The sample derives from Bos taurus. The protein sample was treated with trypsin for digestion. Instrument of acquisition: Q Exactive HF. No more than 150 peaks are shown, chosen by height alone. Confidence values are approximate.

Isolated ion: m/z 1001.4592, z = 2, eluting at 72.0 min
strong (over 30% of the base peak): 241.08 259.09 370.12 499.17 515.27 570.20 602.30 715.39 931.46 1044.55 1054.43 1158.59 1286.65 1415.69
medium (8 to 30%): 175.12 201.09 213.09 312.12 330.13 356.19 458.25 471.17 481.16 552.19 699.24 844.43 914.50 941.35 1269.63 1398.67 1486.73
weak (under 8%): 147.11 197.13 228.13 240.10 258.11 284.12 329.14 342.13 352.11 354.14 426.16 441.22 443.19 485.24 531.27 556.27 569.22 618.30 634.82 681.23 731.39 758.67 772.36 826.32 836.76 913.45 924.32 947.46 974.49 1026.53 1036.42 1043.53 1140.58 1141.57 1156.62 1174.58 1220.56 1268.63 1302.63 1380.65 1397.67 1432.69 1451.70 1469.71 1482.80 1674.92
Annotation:
175.12 y1 +R
458.25 y3 +PW
515.27 y4 +G
602.30 y5 +S
715.39 y6 +L
844.43 y7 +E
931.46 y8 +S
1044.55 y9 +L
1158.59 y10 +N
1286.65 y11 +Q
1415.69 y12 +E
1486.73 y13 +A
258.11 b2 +QE
441.22 y3-NH3
913.45 y8-H2O
1026.53 y9-H2O
1140.58 y10-H2O
1141.57 y10-NH3
1268.63 y11-H2O
1269.63 y11-NH3
634.82 y11-H2O 2+
1397.67 y12-H2O
1398.67 y12-NH3
1469.71 y13-NH3
240.10 b2-H2O
241.08 b2-NH3
370.12 b3-NH3
499.17 b4-NH3
569.22 b5-H2O
570.20 b5-NH3
699.24 b6-NH3
826.32 b7-H2O
941.35 b8-NH3
1054.43 b9-NH3
201.09 internal EA
228.13 internal NL
259.09 internal EE
312.12 internal EEA-H2O
329.14 internal AEQ
330.13 internal EEA
356.19 internal QNL
443.19 internal AEQN
485.24 internal EQNL
Interpretation: QEEEAEQNLSELSGPWR
ID confidence: 0.99
Calculated monoisotopic mass: 2000.9076 Da
Precursor error: -1.9 ppm
Bonds covered: 13 of 16
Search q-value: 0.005
Peptide ends: one end was not made by the enzyme
Order taken from the database: Q1-E2, P15-W16